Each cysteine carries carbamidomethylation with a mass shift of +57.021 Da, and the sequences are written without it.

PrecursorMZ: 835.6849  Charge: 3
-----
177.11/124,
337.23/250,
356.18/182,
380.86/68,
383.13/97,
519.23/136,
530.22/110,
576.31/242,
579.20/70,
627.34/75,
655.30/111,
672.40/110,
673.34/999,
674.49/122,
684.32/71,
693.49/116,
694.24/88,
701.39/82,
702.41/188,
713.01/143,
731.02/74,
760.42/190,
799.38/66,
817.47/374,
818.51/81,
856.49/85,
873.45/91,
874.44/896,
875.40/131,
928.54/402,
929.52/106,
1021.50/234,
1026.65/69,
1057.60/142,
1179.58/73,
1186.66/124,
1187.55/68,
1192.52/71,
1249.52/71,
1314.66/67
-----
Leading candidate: GFGDGYNGYGGGPGGGNFGGSPGYGGGR[Label:13C(6)15N(4)] (confidence 90%)
Modifications: a heavy SILAC label on R28 | Elemental formula: C102[13C]6H143N29[15N]4O37 | Precursor error: -3.1 ppm | Share of listed intensity explained: 74% | Source protein: Heterogeneous nuclear ribonucleoproteins A2/B1 (HNRNPA2B1, P22626) | Protein positions: 239-266 | Species: Homo sapiens | Measured neutral mass: 2504.033 Da
Matched peaks:
y4	356.18
y5	519.23
y6	576.31
y7	673.34
y7²⁺	337.23
y8	760.42
y8²⁺	380.86
y9	817.47
y10	874.44
y11	1021.50
y13	1192.52
y14	1249.52
y16²⁺	702.41
y17²⁺	731.02
b20²⁺	873.45
y7-H2O	655.30
y9-H2O	799.38
y10-H2O	856.49
y16-H2O²⁺	693.49
b6-H2O	579.20
b7-NH3	694.24
a2	177.11
y7 13C	674.49
y9 13C	818.51
y10 13C	875.40

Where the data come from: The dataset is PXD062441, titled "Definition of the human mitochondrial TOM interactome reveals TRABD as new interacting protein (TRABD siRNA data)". Sample source (organism): Homo sapiens. The sample: strain: HEK293 Flp-In T-REx; material: whole cell lysate; medium: SILAC DMEM high glucose with 10% dialyzed FBS; time: 72 h after siRNA transfection; silac mix: TRABD siRNA versus non-targeting siRNA. Digestion enzyme: trypsin. The fragmentation method was HCD, and the measurements were made on Orbitrap Ascend. Fragments were measured at unit resolution, so match them within 0.5 m/z.